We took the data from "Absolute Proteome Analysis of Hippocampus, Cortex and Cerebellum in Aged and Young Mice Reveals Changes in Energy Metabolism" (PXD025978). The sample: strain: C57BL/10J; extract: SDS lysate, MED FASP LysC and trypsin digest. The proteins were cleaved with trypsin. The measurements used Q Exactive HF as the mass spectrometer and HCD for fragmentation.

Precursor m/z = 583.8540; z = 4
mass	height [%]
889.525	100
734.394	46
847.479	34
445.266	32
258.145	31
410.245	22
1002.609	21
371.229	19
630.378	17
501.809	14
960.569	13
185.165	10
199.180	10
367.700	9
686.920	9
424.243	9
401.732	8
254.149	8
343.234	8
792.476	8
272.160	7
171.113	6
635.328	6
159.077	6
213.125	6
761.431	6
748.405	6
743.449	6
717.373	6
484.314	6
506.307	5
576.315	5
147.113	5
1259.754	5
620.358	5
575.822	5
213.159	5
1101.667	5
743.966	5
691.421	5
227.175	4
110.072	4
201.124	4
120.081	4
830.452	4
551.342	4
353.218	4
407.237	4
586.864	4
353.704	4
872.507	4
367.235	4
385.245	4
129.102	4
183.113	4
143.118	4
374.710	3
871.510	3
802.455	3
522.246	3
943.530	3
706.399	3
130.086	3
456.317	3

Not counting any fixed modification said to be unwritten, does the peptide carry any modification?
No, there is none to report.

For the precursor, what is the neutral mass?
Evaluating 4 × (m/z − 1.00728) gives 2331.387 Da.

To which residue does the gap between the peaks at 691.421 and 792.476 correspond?
It works out to 101.055, which fits threonine (T) (residue mass 101.048).

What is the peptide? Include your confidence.
1) VLGHVNNILISAVLPTAFRVAK (99%)

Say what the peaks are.
immonium H at 110.07, immonium F at 120.08, y_1-H2O at 129.10, y_1-NH3 at 130.09, int LG-CO at 143.12, y_1 at 147.11, int SA at 159.08, int LG at 171.11, a_2 at 185.17, int IL-CO at 199.18, y_2-NH3 at 201.12, b_2 at 213.16, int IL at 227.18, int ISA-H2O at 254.15, int SAV at 258.15, int ISA at 272.16, b_7 2+ at 367.70, int ISAV at 371.23, int LISA at 385.25, b_4 at 407.24, b_8 2+ at 424.24, y_8 2+ at 445.27, y_9 2+ at 501.81, b_5 at 506.31, y_10 2+ at 551.34, y_11 2+ at 586.86, b_6 at 620.36, y_12 2+ at 630.38, y_13 2+ at 686.92, y_6 at 691.42, a_7 at 706.40, b_7-NH3 at 717.37, b_7 at 734.39, y_7 at 792.48, b_8-NH3 at 830.45, b_8 at 847.48, y_8-H2O at 871.51, y_8-NH3 at 872.51, y_8 at 889.53, b_9-NH3 at 943.53, b_9 at 960.57, y_9 at 1002.61, y_10 at 1101.67, y_12 at 1259.75